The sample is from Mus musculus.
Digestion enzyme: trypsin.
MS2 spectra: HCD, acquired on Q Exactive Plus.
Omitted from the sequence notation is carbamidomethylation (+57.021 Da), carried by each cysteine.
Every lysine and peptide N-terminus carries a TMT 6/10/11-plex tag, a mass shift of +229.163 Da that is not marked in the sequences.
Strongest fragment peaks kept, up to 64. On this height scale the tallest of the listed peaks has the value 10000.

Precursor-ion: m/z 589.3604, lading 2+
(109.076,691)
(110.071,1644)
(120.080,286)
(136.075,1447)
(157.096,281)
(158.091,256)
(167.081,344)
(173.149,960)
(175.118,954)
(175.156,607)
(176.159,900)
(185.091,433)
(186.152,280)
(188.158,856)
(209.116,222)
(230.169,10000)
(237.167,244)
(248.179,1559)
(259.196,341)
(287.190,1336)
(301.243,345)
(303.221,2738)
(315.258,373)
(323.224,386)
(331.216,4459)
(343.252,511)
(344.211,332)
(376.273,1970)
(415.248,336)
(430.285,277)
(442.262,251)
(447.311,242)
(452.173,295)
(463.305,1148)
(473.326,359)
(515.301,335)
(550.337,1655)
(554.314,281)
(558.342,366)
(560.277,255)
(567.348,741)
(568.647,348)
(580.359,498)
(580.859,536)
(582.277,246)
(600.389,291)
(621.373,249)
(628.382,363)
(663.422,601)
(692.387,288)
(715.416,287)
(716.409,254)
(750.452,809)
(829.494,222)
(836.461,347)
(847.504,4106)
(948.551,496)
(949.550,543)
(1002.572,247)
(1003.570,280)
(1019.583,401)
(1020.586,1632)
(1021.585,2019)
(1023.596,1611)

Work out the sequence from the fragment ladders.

Precursor (2+) at m/z 589.3604: neutral mass 1176.706 Da.

Start at 19.018 (water plus a proton) and follow the y series from the C-terminus:
y1 376.273: +357.255 = K(+229.16)
y2 463.305: +87.032 = S
y3 550.337: +87.032 = S
y4 663.422: +113.085 = L/I
y5 750.452: +87.030 = S
y6 847.504: +97.052 = P
End of the y ladder to MH+: 330.21 = T with the terminal +229.16

b series, N-terminal residue first, counted from a proton (1.007):
b1 331.216: +330.209 = T with the terminal +229.16
b3 515.301: +184.085 = maybe P + S; order not shown
b4 628.382: +113.081 = L/I
b5 715.416: +87.034 = S
Gap from the last b ion to MH+ - H2O: 444.29 = maybe K(+229.16) + S; order not shown

matched_peptide = TPSLSSK; calculated_mass = 1176.712 Da. The ladders do not distinguish L from I.

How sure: near certain
Peak assignments: 230.169 -> intact tag; 303.221 -> a1; 331.216 -> b1; 376.273 -> y1; 415.248 -> y6-18^2; 463.305 -> y2; 515.301 -> b3; 550.337 -> y3; 580.359 -> prec-18^2; 580.859 -> prec-18^2 isotope; 600.389 -> a4; 628.382 -> b4; 663.422 -> y4; 715.416 -> b5; 750.452 -> y5; 829.494 -> y6-18; 847.504 -> y6